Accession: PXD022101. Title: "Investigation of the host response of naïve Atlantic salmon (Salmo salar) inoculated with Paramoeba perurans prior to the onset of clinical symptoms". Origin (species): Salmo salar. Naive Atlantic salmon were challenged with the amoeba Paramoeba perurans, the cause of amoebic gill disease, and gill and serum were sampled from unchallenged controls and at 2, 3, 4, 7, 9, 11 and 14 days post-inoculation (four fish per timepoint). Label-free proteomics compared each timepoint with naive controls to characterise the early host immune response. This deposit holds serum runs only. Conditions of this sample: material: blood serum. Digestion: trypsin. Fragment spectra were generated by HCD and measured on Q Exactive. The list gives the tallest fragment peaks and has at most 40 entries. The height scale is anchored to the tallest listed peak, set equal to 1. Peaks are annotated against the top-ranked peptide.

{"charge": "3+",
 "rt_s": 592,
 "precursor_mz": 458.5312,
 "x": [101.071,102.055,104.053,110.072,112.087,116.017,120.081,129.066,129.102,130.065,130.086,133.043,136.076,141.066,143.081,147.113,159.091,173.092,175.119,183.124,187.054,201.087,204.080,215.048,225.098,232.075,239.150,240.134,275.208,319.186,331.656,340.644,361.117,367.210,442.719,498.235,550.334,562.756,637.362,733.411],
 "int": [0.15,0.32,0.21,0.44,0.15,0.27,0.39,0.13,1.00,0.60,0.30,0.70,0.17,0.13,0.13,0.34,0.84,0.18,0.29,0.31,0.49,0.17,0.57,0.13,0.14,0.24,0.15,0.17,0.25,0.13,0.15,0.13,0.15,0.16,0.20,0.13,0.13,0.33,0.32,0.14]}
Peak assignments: [(147.113, "y1 +K"), (275.208, "y2 +K"), (550.334, "y4 +FQ"), (637.362, "y5 +S"), (319.186, "y5(2+)"), (442.719, "y7(2+) +SC(+57.02)"), (232.075, "b2 +C(+57.02)A"), (361.117, "b3 +E"), (129.102, "y1-H2O"), (130.086, "y1-NH3"), (498.235, "y8-H2O(2+)"), (562.756, "y9-H2O(2+)"), (133.043, "a1"), (204.080, "a2"), (101.071, "imm(Q)"), (102.055, "imm(E)"), (120.081, "imm(F)")]
Call: C(+57.02)AEESC(+57.02)SFQKK
ID confidence: 0.99
Molecular formula: C55H88N16O21S2 | Calculated monoisotopic mass: 1372.5751 Da | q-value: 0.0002 | Protein match: Complement C3 isoform X1 (LOC106564830, A0A1S3L7F1) | Position in protein: 1501-1511 | Protein's organism: Salmo salar | Observed mass: 1372.572 Da